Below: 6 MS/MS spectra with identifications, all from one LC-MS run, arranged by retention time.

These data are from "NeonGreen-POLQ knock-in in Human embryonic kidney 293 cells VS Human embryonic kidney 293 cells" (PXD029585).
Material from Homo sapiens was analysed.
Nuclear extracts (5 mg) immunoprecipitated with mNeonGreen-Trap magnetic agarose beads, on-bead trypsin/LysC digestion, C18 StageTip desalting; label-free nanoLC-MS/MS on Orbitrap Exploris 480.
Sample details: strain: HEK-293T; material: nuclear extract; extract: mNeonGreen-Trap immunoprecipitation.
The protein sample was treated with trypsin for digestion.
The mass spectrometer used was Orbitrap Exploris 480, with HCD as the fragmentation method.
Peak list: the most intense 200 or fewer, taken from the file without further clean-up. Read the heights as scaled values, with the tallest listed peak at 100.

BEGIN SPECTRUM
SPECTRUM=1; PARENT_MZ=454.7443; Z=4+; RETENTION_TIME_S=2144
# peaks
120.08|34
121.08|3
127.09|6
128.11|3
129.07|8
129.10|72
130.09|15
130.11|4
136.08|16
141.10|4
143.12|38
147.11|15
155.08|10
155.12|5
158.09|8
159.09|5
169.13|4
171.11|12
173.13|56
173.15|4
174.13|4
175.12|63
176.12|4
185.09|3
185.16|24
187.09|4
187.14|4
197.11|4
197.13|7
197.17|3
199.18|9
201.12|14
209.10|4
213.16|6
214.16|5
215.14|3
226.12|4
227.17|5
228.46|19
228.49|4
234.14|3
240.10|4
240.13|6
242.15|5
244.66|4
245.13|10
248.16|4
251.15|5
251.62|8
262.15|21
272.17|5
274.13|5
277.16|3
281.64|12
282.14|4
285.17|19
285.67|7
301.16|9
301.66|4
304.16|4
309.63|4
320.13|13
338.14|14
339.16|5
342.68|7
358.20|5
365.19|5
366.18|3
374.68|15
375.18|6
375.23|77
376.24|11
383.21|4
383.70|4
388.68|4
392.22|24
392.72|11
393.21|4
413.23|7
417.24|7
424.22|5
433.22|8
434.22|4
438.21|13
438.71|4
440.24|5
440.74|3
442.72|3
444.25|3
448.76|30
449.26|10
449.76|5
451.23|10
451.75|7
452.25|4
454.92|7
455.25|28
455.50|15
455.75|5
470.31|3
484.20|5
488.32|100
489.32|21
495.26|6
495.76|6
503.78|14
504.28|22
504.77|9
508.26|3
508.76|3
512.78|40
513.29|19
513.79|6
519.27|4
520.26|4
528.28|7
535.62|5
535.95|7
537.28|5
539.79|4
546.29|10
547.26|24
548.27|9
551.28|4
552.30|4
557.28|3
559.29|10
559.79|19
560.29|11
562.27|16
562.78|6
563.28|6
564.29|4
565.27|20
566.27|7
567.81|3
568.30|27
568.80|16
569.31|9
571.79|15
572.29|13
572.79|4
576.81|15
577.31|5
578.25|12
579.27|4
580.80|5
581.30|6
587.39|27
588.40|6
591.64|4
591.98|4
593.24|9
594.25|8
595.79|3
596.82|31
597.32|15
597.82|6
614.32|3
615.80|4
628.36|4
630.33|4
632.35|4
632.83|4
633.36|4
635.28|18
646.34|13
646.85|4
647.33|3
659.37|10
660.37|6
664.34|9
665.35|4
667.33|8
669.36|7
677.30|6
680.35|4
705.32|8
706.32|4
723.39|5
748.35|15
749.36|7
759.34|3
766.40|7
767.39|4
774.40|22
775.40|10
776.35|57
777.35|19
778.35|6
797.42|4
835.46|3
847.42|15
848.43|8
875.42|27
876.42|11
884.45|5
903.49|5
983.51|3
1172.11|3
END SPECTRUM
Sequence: EAHLNVQQIVDRHTR
How sure: 99%
Fragment annotation:
158.09,y1-17
175.12,y1
176.12,y1 13C
226.12,b4^2
274.13,b5-18^2
285.17,y4^2
285.67,y4^2 13C
320.13,b3-18
338.14,b3
342.68,y5^2
365.19,internal HLN
383.21,y6-18^2
383.70,y6-17^2
392.22,y6^2
392.72,y6^2 13C
413.23,y3
433.22,b4-18
434.22,b4-18 13C
440.24,y7-17^2
440.74,y7-17^2 13C
448.76,y7^2
449.26,y7^2 13C
449.76,y7^2 13C2
451.23,b4
503.78,y8-18^2
504.28,y8-17^2
508.26,b9-18^2
508.76,b9-18^2 13C
512.78,y8^2
513.29,y8^2 13C
513.79,y8^2 13C2
547.26,b5-18
548.27,b5-18 13C
552.30,y4-17
565.27,b5
566.27,b5 13C
567.81,y9-18^2
568.30,y9-17^2
568.80,y9-17^2 13C
576.81,y9^2
577.31,y9^2 13C
615.80,b11-17^2
664.34,b6
665.35,b6 13C
667.33,y5-17
766.40,y6-17
767.39,y6-17 13C
774.40,b7-18
775.40,b7-18 13C
835.46,y14-17^2

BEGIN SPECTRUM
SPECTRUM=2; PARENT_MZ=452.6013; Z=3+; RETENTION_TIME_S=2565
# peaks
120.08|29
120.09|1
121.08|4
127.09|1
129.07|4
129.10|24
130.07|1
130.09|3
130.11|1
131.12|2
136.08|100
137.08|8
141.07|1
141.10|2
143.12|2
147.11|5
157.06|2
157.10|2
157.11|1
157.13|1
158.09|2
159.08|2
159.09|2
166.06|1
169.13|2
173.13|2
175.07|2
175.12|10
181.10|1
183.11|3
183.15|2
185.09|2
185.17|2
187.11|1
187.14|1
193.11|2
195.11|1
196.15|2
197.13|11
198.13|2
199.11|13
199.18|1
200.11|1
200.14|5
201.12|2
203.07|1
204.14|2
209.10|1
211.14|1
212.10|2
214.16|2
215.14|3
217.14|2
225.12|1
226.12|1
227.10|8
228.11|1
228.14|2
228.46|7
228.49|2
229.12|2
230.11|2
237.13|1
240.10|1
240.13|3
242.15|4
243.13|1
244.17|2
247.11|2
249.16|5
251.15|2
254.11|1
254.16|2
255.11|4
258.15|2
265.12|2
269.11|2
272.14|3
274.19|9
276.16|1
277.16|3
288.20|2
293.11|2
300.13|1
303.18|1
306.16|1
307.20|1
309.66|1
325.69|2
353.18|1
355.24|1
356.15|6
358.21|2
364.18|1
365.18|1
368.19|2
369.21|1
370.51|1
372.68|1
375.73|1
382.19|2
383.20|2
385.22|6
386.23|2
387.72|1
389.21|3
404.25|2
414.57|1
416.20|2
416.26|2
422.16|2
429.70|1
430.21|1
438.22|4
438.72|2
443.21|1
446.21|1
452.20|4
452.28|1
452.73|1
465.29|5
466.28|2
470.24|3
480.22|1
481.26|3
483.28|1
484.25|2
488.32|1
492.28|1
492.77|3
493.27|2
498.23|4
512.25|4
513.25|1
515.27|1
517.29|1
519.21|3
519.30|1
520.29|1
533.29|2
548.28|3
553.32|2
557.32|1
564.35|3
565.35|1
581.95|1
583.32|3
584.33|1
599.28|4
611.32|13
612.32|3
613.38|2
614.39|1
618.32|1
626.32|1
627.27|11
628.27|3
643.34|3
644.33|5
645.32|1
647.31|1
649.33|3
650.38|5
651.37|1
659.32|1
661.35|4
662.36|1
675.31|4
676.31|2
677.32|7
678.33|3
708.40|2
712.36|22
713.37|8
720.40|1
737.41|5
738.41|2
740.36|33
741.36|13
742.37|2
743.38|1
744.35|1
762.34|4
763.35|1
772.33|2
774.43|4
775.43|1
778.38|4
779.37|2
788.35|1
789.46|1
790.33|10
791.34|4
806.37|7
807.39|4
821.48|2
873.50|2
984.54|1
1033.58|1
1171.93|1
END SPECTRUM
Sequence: QLLQVIQEKEK
How sure: 90%
Fragment annotation:
129.10,y1-18
130.07,y2-17^2
130.09,y1-17
130.11,y1-18 13C
147.11,y1
214.16,a2
225.12,b2-17
242.15,b2
258.15,y2-18
276.16,y2
355.24,b3
387.72,y6^2
404.25,y3
465.29,b4-18
492.28,y8-18^2
492.77,y8-17^2
493.27,y8-17^2 13C
533.29,y4
564.35,b5-18
643.34,y5-18
644.33,y5-17
661.35,y5
662.36,y5 13C
774.43,y6
775.43,y6 13C
873.50,y7
984.54,y8-17

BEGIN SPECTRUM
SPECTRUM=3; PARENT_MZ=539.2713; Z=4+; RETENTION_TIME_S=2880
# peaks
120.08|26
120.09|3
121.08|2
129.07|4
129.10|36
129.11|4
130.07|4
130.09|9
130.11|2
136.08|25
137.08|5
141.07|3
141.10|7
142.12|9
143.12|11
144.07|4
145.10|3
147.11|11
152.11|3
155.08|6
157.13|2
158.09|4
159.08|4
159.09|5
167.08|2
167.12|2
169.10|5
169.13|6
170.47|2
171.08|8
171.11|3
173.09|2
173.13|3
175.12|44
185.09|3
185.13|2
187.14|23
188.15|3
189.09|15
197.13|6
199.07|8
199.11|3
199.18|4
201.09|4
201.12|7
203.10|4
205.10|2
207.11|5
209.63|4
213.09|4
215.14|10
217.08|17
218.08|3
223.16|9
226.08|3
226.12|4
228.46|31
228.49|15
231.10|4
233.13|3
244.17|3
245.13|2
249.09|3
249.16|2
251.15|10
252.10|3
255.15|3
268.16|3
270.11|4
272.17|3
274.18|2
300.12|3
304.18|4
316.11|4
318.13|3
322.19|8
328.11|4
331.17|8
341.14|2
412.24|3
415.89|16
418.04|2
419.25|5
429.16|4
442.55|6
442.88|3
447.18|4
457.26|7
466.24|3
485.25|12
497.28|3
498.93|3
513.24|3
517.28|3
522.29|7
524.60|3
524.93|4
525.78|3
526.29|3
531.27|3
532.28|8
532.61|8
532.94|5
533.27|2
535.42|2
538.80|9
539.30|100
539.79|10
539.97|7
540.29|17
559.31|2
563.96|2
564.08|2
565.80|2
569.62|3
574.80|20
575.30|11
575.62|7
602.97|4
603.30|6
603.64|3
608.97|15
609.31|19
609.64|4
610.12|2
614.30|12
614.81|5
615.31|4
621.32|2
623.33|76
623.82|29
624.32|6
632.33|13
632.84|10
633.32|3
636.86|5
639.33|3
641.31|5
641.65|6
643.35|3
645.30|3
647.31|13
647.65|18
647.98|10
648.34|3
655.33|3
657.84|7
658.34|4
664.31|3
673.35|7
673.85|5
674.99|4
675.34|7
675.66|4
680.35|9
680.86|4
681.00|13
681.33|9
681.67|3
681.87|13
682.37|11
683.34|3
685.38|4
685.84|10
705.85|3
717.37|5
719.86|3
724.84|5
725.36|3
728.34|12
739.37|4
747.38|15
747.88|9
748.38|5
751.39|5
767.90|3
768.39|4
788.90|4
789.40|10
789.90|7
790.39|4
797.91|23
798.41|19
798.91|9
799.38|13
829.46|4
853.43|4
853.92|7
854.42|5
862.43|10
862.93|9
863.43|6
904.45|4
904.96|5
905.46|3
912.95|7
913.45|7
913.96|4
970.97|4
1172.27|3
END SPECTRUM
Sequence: ITDTETMVGIRFENESRR
How sure: 99%
Fragment annotation:
120.08,Imm-F
121.08,Imm-F 13C
129.11,Imm-R
143.12,internal GI-28
158.09,y1-17
171.11,internal GI
175.12,y1
187.14,a2
188.15,a2 13C
189.09,internal TD-28
197.13,b2-18
199.07,internal TD-18
203.10,internal TE-28
209.63,y3^2
213.09,internal TE-18
215.14,b2
217.08,internal TD
218.08,internal TD 13C
231.10,internal TE
300.12,internal TDT-18
304.18,internal RF
318.13,internal TDT
331.17,y5^2
532.28,y13^3
532.61,y13^3 13C
532.94,y13^3 13C2
608.97,y15^3
609.31,b11^2
623.33,y10-18^2
623.82,y10-18^2 13C
632.33,y10^2
632.84,y10^2 13C
647.31,y16^3
673.35,y11-17^2
673.85,y11-17^2 13C
681.00,y17^3
681.33,y17^3 13C
681.87,y11^2
682.37,y11^2 13C
788.90,y13-18^2
789.40,y13-17^2
789.90,y13-17^2 13C
797.91,y13^2
798.41,y13^2 13C
798.91,y13^2 13C2
853.43,y14-18^2
853.92,y14-17^2
854.42,y14-17^2 13C
862.43,y14^2
862.93,y14^2 13C
863.43,y14^2 13C2
904.45,y15-17^2
912.95,y15^2

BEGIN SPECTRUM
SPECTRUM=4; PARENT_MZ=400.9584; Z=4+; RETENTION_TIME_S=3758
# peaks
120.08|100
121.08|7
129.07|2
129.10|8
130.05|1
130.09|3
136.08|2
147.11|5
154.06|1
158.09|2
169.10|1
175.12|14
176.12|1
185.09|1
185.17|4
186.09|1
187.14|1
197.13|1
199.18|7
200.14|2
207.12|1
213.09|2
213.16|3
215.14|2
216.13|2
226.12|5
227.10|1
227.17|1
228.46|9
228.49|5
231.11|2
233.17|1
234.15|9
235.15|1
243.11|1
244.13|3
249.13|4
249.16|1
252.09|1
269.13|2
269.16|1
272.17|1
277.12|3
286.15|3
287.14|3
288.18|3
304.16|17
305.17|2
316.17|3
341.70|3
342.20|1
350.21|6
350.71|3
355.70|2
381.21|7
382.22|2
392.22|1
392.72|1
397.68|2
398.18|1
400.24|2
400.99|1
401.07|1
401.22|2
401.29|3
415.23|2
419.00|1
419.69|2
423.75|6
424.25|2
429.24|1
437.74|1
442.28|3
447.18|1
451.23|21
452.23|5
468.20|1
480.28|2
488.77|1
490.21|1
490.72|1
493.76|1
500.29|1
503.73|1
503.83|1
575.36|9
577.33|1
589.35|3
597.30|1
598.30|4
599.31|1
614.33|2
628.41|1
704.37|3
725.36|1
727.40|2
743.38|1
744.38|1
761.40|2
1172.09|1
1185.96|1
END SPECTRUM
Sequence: KDKQNIFEFFER
How sure: 99%
Fragment annotation:
120.08,Imm-F
121.08,Imm-F 13C
158.09,y1-17
175.12,y1
176.12,y1 13C
216.13,a2
226.12,y3^2
227.10,b2-17
243.11,internal QN
244.13,b2
249.13,internal FE-28
277.12,internal FE
286.15,y2-18
287.14,y2-17
304.16,y2
305.17,y2 13C
355.70,b6-17^2
437.74,b7^2
451.23,y3
452.23,y3 13C
493.76,b8-17^2
500.29,b4
597.30,b5-17
598.30,y4
599.31,y4 13C
614.33,b5
727.40,b6

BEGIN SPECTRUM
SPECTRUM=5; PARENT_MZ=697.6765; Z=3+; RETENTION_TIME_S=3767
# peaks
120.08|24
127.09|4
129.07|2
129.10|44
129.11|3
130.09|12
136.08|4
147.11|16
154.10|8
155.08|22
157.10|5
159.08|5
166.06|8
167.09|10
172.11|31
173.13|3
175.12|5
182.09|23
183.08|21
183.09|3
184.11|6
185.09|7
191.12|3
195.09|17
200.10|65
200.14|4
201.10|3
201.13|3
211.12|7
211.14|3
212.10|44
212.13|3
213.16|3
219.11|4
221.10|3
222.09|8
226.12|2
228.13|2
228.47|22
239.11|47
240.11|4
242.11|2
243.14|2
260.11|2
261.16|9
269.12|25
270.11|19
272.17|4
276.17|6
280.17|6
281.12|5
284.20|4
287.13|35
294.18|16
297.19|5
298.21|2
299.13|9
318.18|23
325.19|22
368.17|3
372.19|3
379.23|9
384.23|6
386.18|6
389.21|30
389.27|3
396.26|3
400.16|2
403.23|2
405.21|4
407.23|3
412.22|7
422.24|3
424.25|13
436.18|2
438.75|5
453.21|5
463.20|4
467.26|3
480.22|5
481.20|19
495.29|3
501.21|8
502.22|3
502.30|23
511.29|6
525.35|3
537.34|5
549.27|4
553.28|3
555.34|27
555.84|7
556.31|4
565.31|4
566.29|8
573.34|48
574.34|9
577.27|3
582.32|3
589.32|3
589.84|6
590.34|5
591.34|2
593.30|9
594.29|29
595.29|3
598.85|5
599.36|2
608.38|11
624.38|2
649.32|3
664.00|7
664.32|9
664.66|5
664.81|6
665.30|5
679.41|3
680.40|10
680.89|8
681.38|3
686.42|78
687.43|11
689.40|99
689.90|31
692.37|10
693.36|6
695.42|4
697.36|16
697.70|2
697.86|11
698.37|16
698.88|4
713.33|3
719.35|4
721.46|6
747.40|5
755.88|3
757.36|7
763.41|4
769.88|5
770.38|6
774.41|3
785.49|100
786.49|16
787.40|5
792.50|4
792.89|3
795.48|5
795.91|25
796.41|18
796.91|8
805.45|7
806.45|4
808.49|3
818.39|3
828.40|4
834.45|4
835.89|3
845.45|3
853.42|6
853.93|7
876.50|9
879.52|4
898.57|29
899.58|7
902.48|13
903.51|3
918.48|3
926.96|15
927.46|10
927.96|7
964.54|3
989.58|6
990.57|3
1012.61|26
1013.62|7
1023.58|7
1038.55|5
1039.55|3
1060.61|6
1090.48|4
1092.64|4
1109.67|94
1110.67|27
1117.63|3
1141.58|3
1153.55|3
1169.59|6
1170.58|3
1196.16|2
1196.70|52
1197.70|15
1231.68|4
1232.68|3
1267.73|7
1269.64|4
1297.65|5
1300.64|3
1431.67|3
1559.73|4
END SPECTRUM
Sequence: THFDPMGVRTDAPLMQFK
How sure: 90%
Fragment annotation:
120.08,Imm-F
129.10,y1-18
129.11,Imm-R
130.09,y1-17
147.11,y1
211.12,a2
221.10,b2-18
239.11,b2
240.11,b2 13C
276.17,y2-18
294.18,y2
368.17,b3-18
386.18,b3
405.21,y3-17
422.24,y3
501.21,b4
502.22,b4 13C
553.28,y4
664.00,y17^3
664.81,b12^2
713.33,b13^2
769.88,b14^2
770.38,b14^2 13C
787.40,y14-17^2
795.91,y14^2
796.41,y14^2 13C
796.91,y14^2 13C2
834.45,y7
853.42,y15^2
853.93,y15^2 13C
926.96,y16^2
927.46,y16^2 13C
927.96,y16^2 13C2
Likely co-fragmented peptide: QASPNIVIALAGNK [z=2] - b2 200.10, y2 261.16, b3 287.13, y3 318.18, y4 389.21, y5 502.30, y6 573.34, y7 686.42, y8 785.49, y9 898.57, y10 1012.61, y11 1109.67, y12 1196.70, y13 1267.73

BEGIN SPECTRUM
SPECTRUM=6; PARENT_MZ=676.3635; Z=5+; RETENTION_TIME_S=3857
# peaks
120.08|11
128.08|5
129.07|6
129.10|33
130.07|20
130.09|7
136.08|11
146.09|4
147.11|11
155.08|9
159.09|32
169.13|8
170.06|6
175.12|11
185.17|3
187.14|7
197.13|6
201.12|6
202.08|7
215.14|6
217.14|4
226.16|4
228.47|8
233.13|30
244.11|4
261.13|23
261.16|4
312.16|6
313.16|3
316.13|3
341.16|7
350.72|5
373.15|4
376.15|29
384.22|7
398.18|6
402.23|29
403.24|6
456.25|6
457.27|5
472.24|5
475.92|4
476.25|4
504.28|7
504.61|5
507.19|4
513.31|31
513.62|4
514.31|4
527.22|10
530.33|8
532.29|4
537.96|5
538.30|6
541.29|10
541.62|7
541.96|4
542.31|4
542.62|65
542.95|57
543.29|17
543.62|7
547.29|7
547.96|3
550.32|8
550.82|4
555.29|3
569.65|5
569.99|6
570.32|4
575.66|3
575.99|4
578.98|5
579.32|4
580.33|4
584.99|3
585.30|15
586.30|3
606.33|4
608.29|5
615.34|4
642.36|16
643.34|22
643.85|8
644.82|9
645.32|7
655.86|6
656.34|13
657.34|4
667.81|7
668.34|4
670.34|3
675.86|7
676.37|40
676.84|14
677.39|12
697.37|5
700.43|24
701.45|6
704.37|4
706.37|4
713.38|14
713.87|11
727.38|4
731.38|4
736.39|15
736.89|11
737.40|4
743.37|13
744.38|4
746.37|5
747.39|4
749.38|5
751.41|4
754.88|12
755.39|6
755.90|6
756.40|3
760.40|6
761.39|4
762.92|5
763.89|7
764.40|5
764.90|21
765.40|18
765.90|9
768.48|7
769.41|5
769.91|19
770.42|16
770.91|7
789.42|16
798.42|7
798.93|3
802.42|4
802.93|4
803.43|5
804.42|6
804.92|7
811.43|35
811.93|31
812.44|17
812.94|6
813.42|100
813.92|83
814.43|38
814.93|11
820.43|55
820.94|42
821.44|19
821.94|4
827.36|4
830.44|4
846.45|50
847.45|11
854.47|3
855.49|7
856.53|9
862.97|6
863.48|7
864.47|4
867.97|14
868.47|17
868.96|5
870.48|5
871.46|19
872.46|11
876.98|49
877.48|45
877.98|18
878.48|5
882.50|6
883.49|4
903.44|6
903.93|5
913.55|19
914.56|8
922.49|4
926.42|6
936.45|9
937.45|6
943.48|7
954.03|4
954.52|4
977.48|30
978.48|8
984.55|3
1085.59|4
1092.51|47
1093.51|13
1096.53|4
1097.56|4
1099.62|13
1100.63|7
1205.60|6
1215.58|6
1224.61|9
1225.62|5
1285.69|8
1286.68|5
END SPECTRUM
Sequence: REAVEASKPKDVDLTLPGWGEWGGVGLKPSAK
How sure: 99%
Fragment annotation:
129.10,y1-18
130.09,y1-17
147.11,y1
155.08,internal PG
159.09,Imm-W
201.12,y2-17
215.14,y6^3
226.16,internal KP
244.11,internal GW
316.13,internal EW
341.16,internal PGW
350.72,y7^2
373.15,internal WGE
384.22,y4-18
398.18,internal PGWG
402.23,y4
403.24,y4 13C
456.25,b4
457.27,y10^2
475.92,b13^3
476.25,b9-17^2
513.62,b14^3
527.22,internal PGWGE
530.33,y5
542.62,y16^3
542.95,y16^3 13C
543.29,y16^3 13C2
543.62,y16^3 13C3
547.29,b15^3
550.32,y11^2
550.82,y11^2 13C
584.99,b16^3
585.30,b5
606.33,b11^2
643.34,y13^2
643.85,y13^2 13C
655.86,b12^2
656.34,b6
700.43,y7
704.37,b13-18^2
713.38,b13^2
713.87,b13^2 13C
727.38,y14-18^2
736.39,y14^2
736.89,y14^2 13C
737.40,y14^2 13C2
743.37,b7
744.38,b7 13C
760.40,b21^3
764.90,y15^2
765.40,y15^2 13C
765.90,y15^2 13C2
769.91,b14^2
804.42,y16-18^2
804.92,y16-18^2 13C
811.43,b15-18^2
811.93,b15-18^2 13C
813.42,y16^2
813.92,y16^2 13C
814.43,y16^2 13C2
814.93,y16^2 13C3
820.43,b15^2
820.94,b15^2 13C
821.44,b15^2 13C2
821.94,b15^2 13C3
856.53,y9
867.97,b16-18^2
868.47,b16-17^2
871.46,b8
872.46,b8 13C
876.98,b16^2
877.48,b16^2 13C
877.98,b16^2 13C2
878.48,b16^2 13C3
913.55,y10
914.56,y10 13C
954.03,b18^2
954.52,b18^2 13C
1099.62,y11
1100.63,y11 13C
1224.61,b22-17^2
1285.69,y13
1286.68,y13 13C